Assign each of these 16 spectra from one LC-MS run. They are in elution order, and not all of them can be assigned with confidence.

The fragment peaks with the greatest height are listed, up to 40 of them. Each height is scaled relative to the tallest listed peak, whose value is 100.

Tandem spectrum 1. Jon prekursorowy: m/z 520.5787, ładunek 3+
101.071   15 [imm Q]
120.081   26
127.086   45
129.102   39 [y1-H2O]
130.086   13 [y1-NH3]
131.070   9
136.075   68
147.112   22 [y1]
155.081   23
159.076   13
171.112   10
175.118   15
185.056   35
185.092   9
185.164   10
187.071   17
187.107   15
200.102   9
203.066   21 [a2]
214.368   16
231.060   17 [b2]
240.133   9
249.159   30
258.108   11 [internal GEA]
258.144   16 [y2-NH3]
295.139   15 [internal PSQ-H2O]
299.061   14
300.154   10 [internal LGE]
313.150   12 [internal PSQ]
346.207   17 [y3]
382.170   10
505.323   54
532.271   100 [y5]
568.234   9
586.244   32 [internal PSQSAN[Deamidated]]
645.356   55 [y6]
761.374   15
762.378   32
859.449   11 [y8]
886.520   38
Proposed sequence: DDPSQSAN[Deamidated]VLGEAQK
How sure: moderate, 80%

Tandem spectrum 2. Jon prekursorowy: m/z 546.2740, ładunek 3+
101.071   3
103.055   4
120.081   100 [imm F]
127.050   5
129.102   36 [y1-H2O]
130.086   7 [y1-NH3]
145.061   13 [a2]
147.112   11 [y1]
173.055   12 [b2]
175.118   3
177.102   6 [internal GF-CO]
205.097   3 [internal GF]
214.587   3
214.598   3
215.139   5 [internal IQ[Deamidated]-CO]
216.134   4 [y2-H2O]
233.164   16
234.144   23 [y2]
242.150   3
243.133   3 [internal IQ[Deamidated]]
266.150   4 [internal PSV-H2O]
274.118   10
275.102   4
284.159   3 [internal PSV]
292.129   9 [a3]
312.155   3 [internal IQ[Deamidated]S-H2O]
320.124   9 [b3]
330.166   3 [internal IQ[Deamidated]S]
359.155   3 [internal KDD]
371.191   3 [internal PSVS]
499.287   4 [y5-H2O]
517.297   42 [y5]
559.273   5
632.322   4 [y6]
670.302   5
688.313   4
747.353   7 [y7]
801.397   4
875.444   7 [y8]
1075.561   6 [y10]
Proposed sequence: N[Deamidated]GFIQ[Deamidated]SLKDDPSVSK
How sure: weak, 50%
Runners-up: N[Deamidated]GFIQSLKDDPSVSK via the M+1 peak [weak, 45%]
A deamidated peptide is hard to tell from a heavier isotope of the unmodified one.
Taxon: Staphylococcus aureus

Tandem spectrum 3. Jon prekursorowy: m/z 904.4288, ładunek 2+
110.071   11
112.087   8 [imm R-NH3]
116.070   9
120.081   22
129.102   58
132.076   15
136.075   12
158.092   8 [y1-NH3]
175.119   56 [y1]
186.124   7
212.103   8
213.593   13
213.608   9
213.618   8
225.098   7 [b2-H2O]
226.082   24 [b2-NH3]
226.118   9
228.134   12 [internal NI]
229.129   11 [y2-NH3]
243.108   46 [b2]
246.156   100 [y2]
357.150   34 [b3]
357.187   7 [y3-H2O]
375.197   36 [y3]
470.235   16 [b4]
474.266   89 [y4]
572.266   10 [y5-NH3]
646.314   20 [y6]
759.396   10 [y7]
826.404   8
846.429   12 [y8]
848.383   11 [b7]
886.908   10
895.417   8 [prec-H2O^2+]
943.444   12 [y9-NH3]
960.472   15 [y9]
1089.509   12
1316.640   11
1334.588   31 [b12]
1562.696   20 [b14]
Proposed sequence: NQNINLENSLGDVEAR + a sodium ion in place of a proton (+21.982 Da) (site open)
How sure: strong, 90%
Taxon: Mus musculus

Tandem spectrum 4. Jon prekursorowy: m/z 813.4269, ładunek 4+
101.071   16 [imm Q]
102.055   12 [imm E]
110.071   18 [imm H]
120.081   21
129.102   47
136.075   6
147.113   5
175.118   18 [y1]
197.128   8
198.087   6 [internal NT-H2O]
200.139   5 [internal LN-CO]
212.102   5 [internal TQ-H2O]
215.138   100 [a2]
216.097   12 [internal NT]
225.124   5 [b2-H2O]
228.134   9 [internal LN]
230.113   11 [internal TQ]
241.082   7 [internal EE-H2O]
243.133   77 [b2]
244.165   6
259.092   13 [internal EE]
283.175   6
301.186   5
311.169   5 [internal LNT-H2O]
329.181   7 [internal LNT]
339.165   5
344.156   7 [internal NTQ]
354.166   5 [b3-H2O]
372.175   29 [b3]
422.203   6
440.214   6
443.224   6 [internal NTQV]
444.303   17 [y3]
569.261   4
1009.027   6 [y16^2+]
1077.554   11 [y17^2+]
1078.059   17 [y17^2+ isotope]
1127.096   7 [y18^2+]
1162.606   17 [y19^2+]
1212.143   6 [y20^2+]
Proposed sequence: IEELNTQVAVHSEQIQISK[Glutaryl]TEVTDLRR
How sure: very weak, 30%

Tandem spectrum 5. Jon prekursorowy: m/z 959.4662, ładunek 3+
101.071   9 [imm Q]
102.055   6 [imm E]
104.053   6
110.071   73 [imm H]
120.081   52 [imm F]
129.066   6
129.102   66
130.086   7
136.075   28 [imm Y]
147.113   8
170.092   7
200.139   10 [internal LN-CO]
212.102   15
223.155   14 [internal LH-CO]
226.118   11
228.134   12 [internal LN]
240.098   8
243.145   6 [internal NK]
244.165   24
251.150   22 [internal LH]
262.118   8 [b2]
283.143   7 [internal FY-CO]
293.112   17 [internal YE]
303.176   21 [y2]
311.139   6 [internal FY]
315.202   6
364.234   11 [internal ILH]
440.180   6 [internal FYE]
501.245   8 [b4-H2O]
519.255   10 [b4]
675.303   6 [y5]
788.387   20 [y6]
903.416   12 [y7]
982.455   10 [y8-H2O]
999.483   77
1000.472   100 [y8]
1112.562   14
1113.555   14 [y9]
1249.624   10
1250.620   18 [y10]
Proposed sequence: FNKEQQNAFYEILHLPN[Deamidated]LNEEQR via the M+1 peak
How sure: very weak, 35%
Runners-up: FNKEQQN[Deamidated]AFYEILHLPN[Deamidated]LNEEQR [very weak, 30%]; FNKEQQ[Deamidated]NAFYEILHLPN[Deamidated]LNEEQR [very weak, 10%]; FNKEQ[Deamidated]QNAFYEILHLPN[Deamidated]LNEEQR [very weak, 10%]
Taxon: Staphylococcus aureus

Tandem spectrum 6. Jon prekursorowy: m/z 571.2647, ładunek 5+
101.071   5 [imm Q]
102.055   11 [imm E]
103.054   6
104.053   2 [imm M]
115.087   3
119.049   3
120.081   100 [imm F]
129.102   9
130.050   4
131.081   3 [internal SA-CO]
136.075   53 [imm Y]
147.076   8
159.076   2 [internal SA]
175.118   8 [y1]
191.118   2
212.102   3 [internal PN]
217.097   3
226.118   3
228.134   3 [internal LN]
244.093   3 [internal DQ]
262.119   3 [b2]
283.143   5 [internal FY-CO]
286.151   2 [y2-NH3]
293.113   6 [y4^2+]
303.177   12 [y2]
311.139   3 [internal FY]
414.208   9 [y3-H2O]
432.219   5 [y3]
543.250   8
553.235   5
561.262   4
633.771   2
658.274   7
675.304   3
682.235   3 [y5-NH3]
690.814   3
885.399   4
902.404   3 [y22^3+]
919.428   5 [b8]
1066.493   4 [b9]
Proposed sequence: FNKDQQSAFYEILNMPNLNEEQR plus an aluminium ion in place of three protons (+23.958 Da), site not determined
How sure: weak, 40%

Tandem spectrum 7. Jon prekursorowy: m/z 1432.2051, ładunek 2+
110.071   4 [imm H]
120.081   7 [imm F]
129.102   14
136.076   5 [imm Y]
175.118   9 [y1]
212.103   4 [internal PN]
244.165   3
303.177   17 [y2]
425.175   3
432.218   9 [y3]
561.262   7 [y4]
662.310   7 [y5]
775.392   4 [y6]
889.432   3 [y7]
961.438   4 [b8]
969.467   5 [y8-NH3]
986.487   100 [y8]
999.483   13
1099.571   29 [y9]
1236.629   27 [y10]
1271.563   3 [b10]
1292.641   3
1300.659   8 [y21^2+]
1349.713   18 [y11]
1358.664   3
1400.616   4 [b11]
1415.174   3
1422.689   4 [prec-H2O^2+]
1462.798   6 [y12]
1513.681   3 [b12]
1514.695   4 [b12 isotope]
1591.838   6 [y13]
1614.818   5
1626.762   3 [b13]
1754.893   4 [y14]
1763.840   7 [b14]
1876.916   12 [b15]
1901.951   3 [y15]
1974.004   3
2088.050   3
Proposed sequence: FN[Deamidated]KEQQNAFYEILHLPNLTEEQR via the M+1 peak
How sure: moderate, 75%
Runners-up: FNKEQQN[Deamidated]AFYEILHLPNLTEEQR via the M+1 peak [very weak, 15%]
Taxon: Staphylococcus aureus

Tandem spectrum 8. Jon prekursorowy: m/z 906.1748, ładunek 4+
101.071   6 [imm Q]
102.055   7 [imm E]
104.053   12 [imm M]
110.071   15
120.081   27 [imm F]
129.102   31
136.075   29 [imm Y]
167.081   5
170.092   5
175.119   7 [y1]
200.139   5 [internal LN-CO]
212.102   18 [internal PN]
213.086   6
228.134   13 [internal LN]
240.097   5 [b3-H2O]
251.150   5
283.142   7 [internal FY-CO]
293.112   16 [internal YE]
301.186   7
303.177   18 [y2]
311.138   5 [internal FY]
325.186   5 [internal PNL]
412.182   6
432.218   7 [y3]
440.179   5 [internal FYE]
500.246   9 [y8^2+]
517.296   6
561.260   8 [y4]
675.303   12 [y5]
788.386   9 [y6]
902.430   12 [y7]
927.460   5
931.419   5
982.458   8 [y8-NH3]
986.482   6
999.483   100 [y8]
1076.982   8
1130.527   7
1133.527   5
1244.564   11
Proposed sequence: ADAQQNKFNKDQQSAFYEILNM[Oxidation]PNLNEEQR and a sodium ion in place of a proton (+21.982 Da), position not fixed by the fragments
How sure: weak, 40%

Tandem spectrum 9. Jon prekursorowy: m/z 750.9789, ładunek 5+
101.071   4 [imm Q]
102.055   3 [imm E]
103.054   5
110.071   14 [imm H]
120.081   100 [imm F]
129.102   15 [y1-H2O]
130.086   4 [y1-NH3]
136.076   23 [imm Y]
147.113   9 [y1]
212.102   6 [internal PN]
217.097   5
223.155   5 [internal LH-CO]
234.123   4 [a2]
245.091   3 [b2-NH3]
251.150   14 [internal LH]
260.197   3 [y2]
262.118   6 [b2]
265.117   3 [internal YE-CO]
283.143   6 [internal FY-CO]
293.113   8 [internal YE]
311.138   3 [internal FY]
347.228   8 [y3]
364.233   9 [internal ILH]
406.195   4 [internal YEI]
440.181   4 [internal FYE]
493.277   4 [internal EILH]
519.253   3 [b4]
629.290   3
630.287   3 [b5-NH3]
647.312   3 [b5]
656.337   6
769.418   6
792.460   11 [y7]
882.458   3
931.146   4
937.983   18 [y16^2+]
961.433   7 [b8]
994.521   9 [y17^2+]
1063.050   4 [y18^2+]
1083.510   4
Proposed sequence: FNKEQQN[Deamidated]AFYEILHLPNLTEEQRN[Deamidated]GFIQSLK
How sure: weak, 55%
Runners-up: FNKEQQ[Deamidated]NAFYEILHLPNLTEEQRN[Deamidated]GFIQSLK [very weak, 20%]; FNKEQQN[Deamidated]AFYEILHLPN[Deamidated]LTEEQRNGFIQSLK [very weak, 5%]
These differ only in where the modification sits.

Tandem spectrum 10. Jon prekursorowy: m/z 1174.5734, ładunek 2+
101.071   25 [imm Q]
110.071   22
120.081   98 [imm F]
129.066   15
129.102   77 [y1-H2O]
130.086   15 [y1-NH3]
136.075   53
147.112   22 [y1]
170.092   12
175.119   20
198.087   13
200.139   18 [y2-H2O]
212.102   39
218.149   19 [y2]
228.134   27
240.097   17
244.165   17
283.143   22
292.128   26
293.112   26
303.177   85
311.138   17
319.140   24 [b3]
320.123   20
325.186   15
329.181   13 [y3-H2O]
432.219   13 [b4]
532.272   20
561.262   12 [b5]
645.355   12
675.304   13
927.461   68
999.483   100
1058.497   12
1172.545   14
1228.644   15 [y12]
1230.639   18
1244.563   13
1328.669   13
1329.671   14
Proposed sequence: NGFIQ[Deamidated]SLKDDPSQSANLLAEAK via the M+1 peak
How sure: weak, 45%

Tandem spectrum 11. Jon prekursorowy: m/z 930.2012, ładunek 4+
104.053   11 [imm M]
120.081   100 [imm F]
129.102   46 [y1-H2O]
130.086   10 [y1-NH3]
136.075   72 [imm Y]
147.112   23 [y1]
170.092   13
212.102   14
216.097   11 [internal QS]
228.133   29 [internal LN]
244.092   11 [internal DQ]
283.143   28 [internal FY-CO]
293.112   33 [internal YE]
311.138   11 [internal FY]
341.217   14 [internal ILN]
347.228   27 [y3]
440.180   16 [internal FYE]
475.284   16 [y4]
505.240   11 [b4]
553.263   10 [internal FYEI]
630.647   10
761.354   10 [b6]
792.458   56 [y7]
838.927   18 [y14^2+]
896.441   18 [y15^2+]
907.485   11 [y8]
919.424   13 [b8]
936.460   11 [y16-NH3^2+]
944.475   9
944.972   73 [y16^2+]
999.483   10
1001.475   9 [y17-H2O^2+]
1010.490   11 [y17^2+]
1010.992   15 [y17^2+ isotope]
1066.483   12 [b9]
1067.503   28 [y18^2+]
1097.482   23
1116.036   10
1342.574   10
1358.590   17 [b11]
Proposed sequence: FNKDQQSAFYEILNMPN[Deamidated]LNEEQRN[Deamidated]GFIQSLK
How sure: strong, 85%
Runners-up: FNKDQQSAFYEILNMPNLN[Deamidated]EEQRN[Deamidated]GFIQSLK [very weak, 5%]
These differ only in where the modification sits.
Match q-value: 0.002; Taxon: Staphylococcus aureus

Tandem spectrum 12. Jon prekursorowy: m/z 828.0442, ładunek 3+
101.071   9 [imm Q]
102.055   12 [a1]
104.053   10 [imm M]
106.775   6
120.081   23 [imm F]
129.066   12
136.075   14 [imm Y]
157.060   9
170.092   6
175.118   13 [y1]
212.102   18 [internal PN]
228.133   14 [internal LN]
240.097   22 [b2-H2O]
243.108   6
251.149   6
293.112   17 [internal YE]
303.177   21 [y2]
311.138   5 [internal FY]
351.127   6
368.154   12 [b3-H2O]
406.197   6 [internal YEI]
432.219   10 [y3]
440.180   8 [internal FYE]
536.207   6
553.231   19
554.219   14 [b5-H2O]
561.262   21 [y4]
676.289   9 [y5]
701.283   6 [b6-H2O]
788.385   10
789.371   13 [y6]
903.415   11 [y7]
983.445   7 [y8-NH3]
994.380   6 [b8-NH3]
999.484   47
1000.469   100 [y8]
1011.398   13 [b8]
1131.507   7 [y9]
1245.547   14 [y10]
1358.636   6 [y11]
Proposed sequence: EQQN[Deamidated]AFYEILNMPNLN[Deamidated]EEQR
How sure: strong, 85%
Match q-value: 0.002; Taxon: Staphylococcus aureus

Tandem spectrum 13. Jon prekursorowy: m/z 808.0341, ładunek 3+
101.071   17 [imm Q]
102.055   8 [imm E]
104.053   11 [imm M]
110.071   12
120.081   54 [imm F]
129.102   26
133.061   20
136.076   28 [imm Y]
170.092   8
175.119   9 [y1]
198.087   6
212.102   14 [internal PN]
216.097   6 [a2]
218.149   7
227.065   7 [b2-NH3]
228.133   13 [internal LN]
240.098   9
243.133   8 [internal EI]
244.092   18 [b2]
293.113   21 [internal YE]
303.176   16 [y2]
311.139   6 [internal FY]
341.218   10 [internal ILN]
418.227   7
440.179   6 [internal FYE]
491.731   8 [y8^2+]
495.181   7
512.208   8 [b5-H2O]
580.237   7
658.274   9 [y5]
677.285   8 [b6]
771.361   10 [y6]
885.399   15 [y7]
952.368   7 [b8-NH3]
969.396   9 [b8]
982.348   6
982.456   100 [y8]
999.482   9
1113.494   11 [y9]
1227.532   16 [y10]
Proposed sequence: DQQSAFYEILNMPNLN[Ammonia-loss]EEQR
How sure: moderate, 70%

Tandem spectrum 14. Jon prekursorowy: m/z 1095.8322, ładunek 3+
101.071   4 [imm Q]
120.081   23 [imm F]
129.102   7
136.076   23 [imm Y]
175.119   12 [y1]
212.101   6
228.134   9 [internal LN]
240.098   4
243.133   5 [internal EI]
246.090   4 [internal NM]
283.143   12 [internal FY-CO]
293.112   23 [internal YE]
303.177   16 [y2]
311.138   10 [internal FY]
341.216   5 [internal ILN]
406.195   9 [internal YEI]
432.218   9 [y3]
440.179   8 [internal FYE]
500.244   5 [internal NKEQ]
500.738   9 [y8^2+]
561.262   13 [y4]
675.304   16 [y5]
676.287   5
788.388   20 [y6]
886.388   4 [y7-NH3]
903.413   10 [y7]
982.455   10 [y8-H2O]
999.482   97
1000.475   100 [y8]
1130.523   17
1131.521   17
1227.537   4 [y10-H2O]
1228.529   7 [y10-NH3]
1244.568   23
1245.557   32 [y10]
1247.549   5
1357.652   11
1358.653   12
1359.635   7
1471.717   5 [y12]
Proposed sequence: ADNNFNKEQQNAFYEILNMPN[Deamidated]LNEEQR via the M+1 peak
How sure: very weak, 30%
Runners-up: ADNNFNKEQQN[Deamidated]AFYEILNMPN[Deamidated]LNEEQR [very weak, 10%]; ADNN[Deamidated]FNKEQQNAFYEILNMPN[Deamidated]LNEEQR [very weak, 5%]; ADNNFN[Deamidated]KEQQNAFYEILNMPN[Deamidated]LNEEQR [very weak, 5%]

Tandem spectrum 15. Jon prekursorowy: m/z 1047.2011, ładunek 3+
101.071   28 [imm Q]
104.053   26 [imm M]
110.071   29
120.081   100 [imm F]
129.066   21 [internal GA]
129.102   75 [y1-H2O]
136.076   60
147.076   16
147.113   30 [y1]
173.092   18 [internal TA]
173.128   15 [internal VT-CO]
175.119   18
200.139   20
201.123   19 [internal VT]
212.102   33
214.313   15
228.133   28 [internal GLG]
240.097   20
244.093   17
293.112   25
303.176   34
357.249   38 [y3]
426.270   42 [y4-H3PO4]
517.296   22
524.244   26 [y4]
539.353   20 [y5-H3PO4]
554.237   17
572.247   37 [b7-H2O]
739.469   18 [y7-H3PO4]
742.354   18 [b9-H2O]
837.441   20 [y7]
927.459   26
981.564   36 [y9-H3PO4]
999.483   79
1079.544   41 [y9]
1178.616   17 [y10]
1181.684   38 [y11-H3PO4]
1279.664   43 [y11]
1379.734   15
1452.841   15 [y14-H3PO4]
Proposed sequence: GSMGTGVGLGGFGGAGVGGITAVTVNQSLLS[Phospho]PLK
How sure: strong, 90%
Taxon: Mus musculus

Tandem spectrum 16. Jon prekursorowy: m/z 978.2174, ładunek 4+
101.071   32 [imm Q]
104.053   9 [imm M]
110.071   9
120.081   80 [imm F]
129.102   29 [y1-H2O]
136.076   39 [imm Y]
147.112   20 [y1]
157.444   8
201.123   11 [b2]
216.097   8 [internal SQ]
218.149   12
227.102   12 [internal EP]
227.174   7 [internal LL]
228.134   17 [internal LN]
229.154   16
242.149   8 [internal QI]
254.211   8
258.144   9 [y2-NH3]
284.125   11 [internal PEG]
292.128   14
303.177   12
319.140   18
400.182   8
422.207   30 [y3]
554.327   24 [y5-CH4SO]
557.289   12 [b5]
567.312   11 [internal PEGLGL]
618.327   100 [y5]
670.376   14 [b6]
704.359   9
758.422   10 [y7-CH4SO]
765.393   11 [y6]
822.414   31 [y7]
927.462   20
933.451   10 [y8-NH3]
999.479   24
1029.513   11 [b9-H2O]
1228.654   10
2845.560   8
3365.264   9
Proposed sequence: ISQIDLFTEPEGLGLLNSYFDDTEEMQGFPVM[Oxidation]QK via the M+2 peak
How sure: weak, 55%

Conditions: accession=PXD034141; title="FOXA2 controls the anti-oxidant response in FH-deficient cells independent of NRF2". The specimen is from Mus musculus. Cleaved with trypsin. The mass spectrometer used was Q Exactive HF, with HCD as the fragmentation method.